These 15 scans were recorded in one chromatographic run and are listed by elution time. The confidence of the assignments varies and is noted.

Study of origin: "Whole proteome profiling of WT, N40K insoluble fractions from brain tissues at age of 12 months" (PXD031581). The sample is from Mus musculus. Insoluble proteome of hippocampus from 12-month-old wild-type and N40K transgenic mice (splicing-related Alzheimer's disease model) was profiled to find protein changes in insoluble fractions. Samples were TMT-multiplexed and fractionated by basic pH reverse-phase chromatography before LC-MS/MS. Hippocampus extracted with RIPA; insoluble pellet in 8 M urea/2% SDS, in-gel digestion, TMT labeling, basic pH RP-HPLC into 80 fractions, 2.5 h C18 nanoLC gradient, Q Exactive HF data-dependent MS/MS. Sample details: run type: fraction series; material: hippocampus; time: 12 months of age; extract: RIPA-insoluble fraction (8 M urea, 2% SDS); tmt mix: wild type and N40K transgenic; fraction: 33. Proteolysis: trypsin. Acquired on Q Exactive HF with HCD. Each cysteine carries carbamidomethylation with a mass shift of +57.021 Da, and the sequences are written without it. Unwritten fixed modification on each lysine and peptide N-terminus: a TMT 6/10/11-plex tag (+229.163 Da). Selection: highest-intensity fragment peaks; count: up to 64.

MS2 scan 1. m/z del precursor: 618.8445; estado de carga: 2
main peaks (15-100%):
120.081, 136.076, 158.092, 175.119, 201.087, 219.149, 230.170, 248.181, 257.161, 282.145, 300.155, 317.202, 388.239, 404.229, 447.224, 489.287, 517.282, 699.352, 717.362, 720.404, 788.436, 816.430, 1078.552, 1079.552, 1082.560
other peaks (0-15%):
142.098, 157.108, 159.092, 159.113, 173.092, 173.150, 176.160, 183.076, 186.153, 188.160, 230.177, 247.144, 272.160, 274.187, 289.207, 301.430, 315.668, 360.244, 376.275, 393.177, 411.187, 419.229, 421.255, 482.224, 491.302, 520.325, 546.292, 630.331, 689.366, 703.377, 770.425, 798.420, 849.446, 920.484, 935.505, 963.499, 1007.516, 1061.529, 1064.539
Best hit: SAEP[Oxidation]SVFVR
Certainty: probable, 90%
Assigned peaks:
120.081  imm. F
157.108  y1-H2O+
158.092  y1-NH3+
173.092  internal AE-CO
175.119  y1+
183.076  internal AE-H2O
201.087  internal AE
219.149  internal VF-CO
230.170  cleaved tag
247.144  internal VF
257.161  y2-NH3+
274.187  y2+
282.145  internal P[Oxidation]SV-H2O
289.207  a1+
300.155  internal P[Oxidation]SV
317.202  b1+
360.244  a2+
388.239  b2+
404.229  y3-NH3+
421.255  y3+
447.224  internal P[Oxidation]SVF
489.287  a3+
517.282  b3+
520.325  y4+
546.292  internal P[Oxidation]SVFV
630.331  b4+
689.366  a5+
699.352  b5-H2O+
703.377  y6-NH3+
717.362  b5+
720.404  y6+
788.436  a6+
798.420  b6-H2O+
816.430  b6+
849.446  y7+
920.484  y8+
935.505  a7+
963.499  b7+

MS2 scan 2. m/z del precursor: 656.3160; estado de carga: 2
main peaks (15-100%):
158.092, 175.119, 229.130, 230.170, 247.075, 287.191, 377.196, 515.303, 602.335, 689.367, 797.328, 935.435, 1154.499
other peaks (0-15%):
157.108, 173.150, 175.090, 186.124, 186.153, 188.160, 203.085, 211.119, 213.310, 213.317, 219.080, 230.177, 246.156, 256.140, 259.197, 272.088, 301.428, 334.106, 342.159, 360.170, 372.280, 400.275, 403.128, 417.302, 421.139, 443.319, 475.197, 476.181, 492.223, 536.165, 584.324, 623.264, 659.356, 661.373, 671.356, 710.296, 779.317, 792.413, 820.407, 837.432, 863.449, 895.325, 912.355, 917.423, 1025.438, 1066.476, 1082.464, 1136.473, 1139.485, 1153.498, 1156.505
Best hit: GLN[Deamidated]SSMDMAR
Certainty: secure, 99%
Assigned peaks:
157.108  y1-H2O+
158.092  y1-NH3+
175.090  internal MA-CO
175.119  y1+
203.085  internal MA
219.080  internal SM
229.130  y2-NH3+
230.170  cleaved tag
246.156  y2+
247.075  internal MD
259.197  a1+
287.191  b1+
334.106  internal SMD
360.170  y3-NH3+
372.280  a2+
377.196  y3+
400.275  b2+
421.139  internal N[Deamidated]SSM
475.197  y4-NH3+
492.223  y4+
515.303  b3+
584.324  b4-H2O+
602.335  b4+
623.264  y5+
661.373  a5+
671.356  b5-H2O+
689.367  b5+
710.296  y6+
779.317  y7-H2O+
792.413  a6+
797.328  y7+
820.407  b6+
895.325  y8-NH3+
912.355  y8+
917.423  b7-H2O+
935.435  b7+
1025.438  y9+
1066.476  b8+

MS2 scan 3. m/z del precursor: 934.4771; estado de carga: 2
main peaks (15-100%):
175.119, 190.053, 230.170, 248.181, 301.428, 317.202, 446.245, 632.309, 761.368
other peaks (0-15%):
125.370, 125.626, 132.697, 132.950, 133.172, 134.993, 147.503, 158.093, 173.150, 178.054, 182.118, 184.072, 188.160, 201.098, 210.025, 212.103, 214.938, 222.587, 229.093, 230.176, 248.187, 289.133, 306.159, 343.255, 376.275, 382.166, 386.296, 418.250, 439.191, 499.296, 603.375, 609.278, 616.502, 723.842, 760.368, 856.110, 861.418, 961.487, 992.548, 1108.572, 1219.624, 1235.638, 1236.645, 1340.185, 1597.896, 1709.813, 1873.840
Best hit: SEADQTVSTINSVMR isolated at M+1
Certainty: secure, 98%
Assigned peaks:
158.093  y1-NH3+
175.119  y1+
230.170  cleaved tag
289.133  y2-NH3+
306.159  y2+
317.202  b1+
418.250  a2+
446.245  b2+
632.309  b4+
760.368  b5+
761.368  b5+ M+1
861.418  b6+
1235.638  y11+
1236.645  y11+ M+1

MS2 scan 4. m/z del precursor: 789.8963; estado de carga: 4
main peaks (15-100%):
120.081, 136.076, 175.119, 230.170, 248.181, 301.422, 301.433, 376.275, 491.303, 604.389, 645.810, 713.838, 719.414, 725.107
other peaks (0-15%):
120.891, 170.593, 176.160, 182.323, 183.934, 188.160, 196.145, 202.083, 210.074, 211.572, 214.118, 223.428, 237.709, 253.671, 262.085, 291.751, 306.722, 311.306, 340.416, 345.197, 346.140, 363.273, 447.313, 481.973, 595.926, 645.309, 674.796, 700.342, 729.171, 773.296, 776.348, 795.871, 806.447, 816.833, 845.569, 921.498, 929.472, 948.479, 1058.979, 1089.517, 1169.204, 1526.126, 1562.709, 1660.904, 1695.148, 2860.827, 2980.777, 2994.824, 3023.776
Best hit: TREMEQNNGHYFDTAIVNSDLDK isolated at M+1
Certainty: probable, 85%
Assigned peaks:
120.081  imm. F
136.076  imm. Y
230.170  cleaved tag
376.275  y1+
491.303  y2+
604.389  y3+
645.309  b9++
645.810  b9++ M+1
713.838  b10++
719.414  y4+
806.447  y5+

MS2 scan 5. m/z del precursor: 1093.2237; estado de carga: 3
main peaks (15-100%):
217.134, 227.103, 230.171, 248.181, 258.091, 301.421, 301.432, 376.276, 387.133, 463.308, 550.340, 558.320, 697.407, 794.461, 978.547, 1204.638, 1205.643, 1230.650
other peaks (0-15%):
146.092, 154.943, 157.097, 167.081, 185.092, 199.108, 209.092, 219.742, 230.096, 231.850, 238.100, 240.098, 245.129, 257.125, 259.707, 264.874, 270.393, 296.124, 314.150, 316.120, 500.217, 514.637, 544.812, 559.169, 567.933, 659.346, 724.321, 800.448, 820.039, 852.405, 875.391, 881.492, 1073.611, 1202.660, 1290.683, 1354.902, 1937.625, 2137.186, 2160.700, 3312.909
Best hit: GRDLELSTESPCELQQPEPSPFSSK isolated at M+1
Certainty: secure, 98%
Assigned peaks:
157.097  internal SP-CO
167.081  internal SP-H2O
185.092  internal SP
199.108  internal PE-CO
209.092  internal PE-H2O
217.134  internal PF-CO
227.103  internal PE
230.096  internal PC-CO
230.171  cleaved tag
245.129  internal PF
257.125  internal QQ
258.091  internal PC
376.276  y1+
387.133  internal PCE
463.308  y2+
500.217  internal PCEL
550.340  y3+
558.320  b3+
659.346  b10++
697.407  y4+
794.461  y5+
800.448  b5+
852.405  b13++
881.492  y6+
978.547  y7+
1202.660  a9+
1204.638  y9+
1205.643  y9+ M+1
1230.650  b9+

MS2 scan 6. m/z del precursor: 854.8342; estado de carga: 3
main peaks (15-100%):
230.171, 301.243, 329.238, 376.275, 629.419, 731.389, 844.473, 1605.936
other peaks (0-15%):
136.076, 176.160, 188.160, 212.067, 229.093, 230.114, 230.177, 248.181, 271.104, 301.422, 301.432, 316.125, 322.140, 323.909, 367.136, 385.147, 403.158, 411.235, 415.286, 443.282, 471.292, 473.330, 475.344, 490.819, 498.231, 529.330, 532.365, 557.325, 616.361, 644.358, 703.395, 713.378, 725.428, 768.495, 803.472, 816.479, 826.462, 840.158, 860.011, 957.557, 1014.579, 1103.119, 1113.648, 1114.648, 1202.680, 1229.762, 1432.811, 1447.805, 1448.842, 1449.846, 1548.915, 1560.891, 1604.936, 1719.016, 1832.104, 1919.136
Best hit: VNNSSLIGVGYTQTLRPGVK isolated at M+1
Certainty: uncertain, 60%
Next best: VNNSSLIGVGYTQ[Deamidated]TLRPGVK (outside chance, 30%)
Deamidation and a 13C precursor both add about 1 Da.
Assigned peaks (first sequence):
136.076  imm. Y
229.093  internal NN
230.114  internal TQ
230.171  cleaved tag
301.243  a1+
316.125  internal NNS
322.140  internal GYT
329.238  b1+
376.275  y1+
403.158  internal NNSS
415.286  a2+
443.282  b2+
475.344  y2+
529.330  a3+
532.365  y3+
557.325  b3+
616.361  a4+
629.419  y4+
644.358  b4+
703.395  a5+
713.378  b5-H2O+
731.389  b5+
768.495  y5-NH3+
816.479  a6+
826.462  b6-H2O+
844.473  b6+
957.557  b7+
1014.579  b8+
1113.648  b9+
1114.648  b9+ M+1
1448.842  y11+
1449.846  y11+ M+1
1604.936  y13+
1605.936  y13+ M+1

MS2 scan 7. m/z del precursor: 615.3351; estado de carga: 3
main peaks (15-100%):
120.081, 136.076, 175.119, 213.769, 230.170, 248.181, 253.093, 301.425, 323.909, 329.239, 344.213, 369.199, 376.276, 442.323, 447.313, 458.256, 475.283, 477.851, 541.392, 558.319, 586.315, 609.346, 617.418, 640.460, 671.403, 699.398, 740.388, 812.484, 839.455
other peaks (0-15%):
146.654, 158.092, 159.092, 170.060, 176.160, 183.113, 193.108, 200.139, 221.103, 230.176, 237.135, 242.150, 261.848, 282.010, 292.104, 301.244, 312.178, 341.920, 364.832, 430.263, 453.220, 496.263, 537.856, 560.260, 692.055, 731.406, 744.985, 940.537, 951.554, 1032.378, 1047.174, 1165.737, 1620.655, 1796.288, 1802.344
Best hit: NNQLLQVMLTM[Oxidation]HR isolated at M+1
Certainty: probable, 85%
Next best: NNQLLQVM[Oxidation]LTMHR isolated at M+1 (outside chance, 15%)
The site of the modification is ambiguous.
Assigned peaks (first sequence):
158.092  y1-NH3+
175.119  y1+
230.170  cleaved tag
312.178  y2+
344.213  b1+
430.263  a2+
458.256  b2+
496.263  y4-CH4SO+
558.319  a3+
560.260  y4+
586.315  b3+
609.346  y5-CH4SO+
671.403  a4+
699.398  b4+
740.388  y6-CH4SO+
812.484  b5+
839.455  y7-CH4SO+
940.537  b6+

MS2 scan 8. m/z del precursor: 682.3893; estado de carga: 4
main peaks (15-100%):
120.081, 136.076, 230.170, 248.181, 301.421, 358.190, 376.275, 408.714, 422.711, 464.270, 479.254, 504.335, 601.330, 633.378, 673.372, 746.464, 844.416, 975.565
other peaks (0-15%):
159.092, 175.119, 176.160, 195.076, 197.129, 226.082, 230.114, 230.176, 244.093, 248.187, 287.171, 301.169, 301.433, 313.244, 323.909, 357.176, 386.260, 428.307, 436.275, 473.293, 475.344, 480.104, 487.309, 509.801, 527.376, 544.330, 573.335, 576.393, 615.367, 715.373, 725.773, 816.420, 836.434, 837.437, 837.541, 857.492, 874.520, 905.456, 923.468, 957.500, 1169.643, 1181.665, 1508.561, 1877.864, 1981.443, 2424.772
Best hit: GVSAEYSFPLWKTSHTVK isolated at M+2
Certainty: secure, 99%
Assigned peaks:
120.081  imm. F
136.076  imm. Y
159.092  imm. W
230.170  cleaved tag
376.275  y1+
386.260  b2+
473.293  b3+
475.344  y2+
544.330  b4+
576.393  y3+
673.372  b5+
836.434  b6+
837.437  b6+ M+1
905.456  b7-H2O+
923.468  b7+

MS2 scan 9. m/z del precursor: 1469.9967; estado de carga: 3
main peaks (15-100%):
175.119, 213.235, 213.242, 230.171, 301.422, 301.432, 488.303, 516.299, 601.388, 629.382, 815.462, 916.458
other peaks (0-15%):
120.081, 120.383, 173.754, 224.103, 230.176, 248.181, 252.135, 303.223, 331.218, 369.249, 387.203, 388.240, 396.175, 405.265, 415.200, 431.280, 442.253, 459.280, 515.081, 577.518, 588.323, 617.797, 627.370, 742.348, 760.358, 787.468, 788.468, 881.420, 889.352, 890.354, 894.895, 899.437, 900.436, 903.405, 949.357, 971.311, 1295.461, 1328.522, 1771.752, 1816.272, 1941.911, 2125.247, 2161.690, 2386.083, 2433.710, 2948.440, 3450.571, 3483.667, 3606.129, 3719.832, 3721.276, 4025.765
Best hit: TGQIWPSDGDSTFQGEADSSFGTPPGYGCAADQAEEQRR isolated at M+3
Certainty: uncertain, 60%
Assigned peaks:
120.081  imm. F
175.119  y1+
230.171  cleaved tag
252.135  internal PPG
303.223  a1+
331.218  b1+
388.240  b2+
415.200  internal PPGY
442.253  y3-NH3+
459.280  y3+
488.303  a3+
516.299  b3+
588.323  y4+
601.388  a4+
629.382  b4+
787.468  a5+
788.468  a5+ M+1
815.462  b5+
899.437  y7-NH3+
900.436  y7-NH3+ M+1
916.458  y7+

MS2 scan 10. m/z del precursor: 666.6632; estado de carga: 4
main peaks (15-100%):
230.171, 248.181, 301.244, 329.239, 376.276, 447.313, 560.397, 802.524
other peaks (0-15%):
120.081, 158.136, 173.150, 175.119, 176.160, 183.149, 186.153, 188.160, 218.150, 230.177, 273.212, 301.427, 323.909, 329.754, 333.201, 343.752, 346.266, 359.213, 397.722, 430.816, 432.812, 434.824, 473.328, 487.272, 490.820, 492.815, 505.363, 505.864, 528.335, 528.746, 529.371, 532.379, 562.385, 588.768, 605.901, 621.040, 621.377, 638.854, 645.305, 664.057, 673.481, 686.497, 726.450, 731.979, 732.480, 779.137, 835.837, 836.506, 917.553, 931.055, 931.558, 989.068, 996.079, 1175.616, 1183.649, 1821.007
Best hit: VKPLLNSIRHEDELLAK isolated at M+1
Certainty: secure, 99%
Assigned peaks:
230.171  cleaved tag
301.244  a1+
329.239  b1+
343.752  b2++
376.276  y1+
447.313  y2+
505.363  b5++
505.864  b5++ M+1
560.397  y3+
562.385  b6++
605.901  b7++
621.040  b12+++
621.377  b12+++ M+1
664.057  b13+++
673.481  y4+
686.497  b2+
731.979  b9-NH3++
732.480  b9-NH3++ M+1
802.524  y5+
917.553  y6+
931.055  b12++
931.558  b12++ M+1
989.068  y15++
1183.649  y8+

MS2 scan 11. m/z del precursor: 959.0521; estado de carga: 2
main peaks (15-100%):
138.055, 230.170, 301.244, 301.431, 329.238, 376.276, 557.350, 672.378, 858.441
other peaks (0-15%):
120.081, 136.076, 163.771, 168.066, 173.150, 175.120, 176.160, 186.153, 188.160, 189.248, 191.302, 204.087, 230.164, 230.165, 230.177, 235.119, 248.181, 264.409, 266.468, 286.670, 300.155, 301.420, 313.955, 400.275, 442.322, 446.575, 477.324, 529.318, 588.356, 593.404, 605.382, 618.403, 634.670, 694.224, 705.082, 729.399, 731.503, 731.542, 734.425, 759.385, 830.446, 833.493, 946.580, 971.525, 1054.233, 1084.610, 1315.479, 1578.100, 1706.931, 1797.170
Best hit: VLDDGELLVQ[Deamidated]QTK
Certainty: secure, 98%
Assigned peaks:
230.170  cleaved tag
300.155  internal GEL
301.244  a1+
329.238  b1+
376.276  y1+
442.322  b2+
477.324  y2+
557.350  b3+
588.356  y3-NH3+
605.382  y3+
672.378  b4+
729.399  b5+
734.425  y4+
830.446  a6+
833.493  y5+
858.441  b6+
946.580  y6+
971.525  b7+
1084.610  b8+

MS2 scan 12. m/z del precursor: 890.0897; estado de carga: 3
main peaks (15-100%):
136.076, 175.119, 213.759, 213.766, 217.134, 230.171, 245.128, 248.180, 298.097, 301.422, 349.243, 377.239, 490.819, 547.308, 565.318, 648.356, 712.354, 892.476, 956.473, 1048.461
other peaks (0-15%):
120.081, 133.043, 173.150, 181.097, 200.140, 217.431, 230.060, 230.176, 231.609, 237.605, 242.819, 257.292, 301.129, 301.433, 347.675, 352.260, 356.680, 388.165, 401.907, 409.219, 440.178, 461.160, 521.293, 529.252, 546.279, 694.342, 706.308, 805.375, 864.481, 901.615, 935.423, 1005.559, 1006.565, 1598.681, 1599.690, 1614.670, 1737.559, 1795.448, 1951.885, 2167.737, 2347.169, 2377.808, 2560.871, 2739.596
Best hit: FSTM[Oxidation]PFIYCNINEVCHYAR isolated at M+1
Certainty: secure, 98%
Assigned peaks:
120.081  imm. F
133.043  imm. C(cam)
136.076  imm. Y
175.119  y1+
230.171  cleaved tag
349.243  a1+
377.239  b1+
388.165  internal CNI
409.219  y3+
461.160  internal CHY
529.252  y4-NH3+
546.279  y4+
547.308  b3-H2O+
565.318  b3+
648.356  b4-CH4SO+
694.342  b4-H2O+
706.308  y5+
712.354  b4+
805.375  y6+
892.476  b6-CH4SO+
956.473  b6+
1005.559  b7-CH4SO+
1006.565  b7-CH4SO+ M+1
1048.461  y8+
1598.681  y12+
1599.690  y12+ M+1

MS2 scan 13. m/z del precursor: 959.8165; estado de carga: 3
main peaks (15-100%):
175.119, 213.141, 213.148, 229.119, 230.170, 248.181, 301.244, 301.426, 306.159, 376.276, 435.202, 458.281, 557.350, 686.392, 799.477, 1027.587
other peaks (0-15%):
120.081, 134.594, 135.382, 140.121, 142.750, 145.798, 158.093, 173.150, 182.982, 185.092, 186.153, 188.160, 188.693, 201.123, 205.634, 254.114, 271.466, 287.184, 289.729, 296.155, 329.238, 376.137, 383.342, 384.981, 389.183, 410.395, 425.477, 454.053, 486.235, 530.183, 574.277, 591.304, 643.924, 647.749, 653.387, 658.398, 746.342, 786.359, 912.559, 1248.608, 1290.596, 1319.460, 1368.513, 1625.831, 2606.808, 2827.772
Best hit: VEVEILDLNDNSPSFATPDREMR isolated at M+1
Certainty: probable, 90%
Assigned peaks:
120.081  imm. F
158.093  y1-NH3+
175.119  y1+
185.092  internal SP
201.123  internal EV-CO
229.119  internal EV
230.170  cleaved tag
296.155  y4++
301.244  a1+
306.159  y2+
329.238  b1+
435.202  y3+
458.281  b2+
557.350  b3+
574.277  y4-NH3+
591.304  y4+
658.398  a4+
686.392  b4+
786.359  y6-NH3+
799.477  b5+
912.559  b6+
1027.587  b7+

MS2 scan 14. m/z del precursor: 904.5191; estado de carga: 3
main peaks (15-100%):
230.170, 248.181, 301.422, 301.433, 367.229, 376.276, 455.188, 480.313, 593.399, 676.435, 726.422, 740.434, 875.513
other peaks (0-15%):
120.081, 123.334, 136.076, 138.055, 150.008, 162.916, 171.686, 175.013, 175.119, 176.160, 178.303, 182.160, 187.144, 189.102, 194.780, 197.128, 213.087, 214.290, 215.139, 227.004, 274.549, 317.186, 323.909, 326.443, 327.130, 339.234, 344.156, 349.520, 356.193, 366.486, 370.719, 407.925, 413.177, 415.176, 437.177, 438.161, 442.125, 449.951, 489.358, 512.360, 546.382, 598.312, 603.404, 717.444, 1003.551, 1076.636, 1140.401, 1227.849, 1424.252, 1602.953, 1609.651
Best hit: HLLM[Oxidation]PDNQIITLTVGTNGGLK isolated at M+2
Certainty: uncertain, 55%
Next best: HLLM[Oxidation]PDN[Deamidated]QIITLTVGTNGGLK isolated at M+1 (outside chance, 35%); HLLM[Oxidation]PDNQ[Deamidated]IITLTVGTNGGLK isolated at M+1 (outside chance, 5%)
Deamidation and a 13C precursor both add about 1 Da.
Assigned peaks (first sequence):
230.170  cleaved tag
327.130  internal PDN
339.234  a1+
356.193  internal NQI
367.229  b1+
370.719  b4++
376.276  y1+
455.188  internal PDNQ
480.313  b2+
489.358  y2+
546.382  y3+
593.399  b3+
603.404  y4+
676.435  b4-CH4SO+
717.444  y5+
740.434  b4+
875.513  y7+

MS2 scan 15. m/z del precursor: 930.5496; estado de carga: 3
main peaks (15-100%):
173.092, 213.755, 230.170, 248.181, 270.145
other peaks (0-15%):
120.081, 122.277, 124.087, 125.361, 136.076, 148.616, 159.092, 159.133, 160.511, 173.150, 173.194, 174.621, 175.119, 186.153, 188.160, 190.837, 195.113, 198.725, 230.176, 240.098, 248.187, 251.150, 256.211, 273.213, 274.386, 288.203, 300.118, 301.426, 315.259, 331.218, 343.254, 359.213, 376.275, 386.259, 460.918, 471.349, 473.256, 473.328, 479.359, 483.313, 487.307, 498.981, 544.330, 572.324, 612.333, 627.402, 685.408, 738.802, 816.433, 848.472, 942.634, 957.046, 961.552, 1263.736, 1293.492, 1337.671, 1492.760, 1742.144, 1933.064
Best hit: ENVIYILAARPNSGAIHLKPPG isolated at M+1
Certainty: probable, 85%
Assigned peaks:
136.076  imm. Y
173.092  y2+
230.170  cleaved tag
270.145  y3+
331.218  a1+
359.213  b1+
473.256  b2+
487.307  y7-NH3++
544.330  a3+
572.324  b3+
627.402  y4+
685.408  b4+
848.472  b5+
961.552  b6+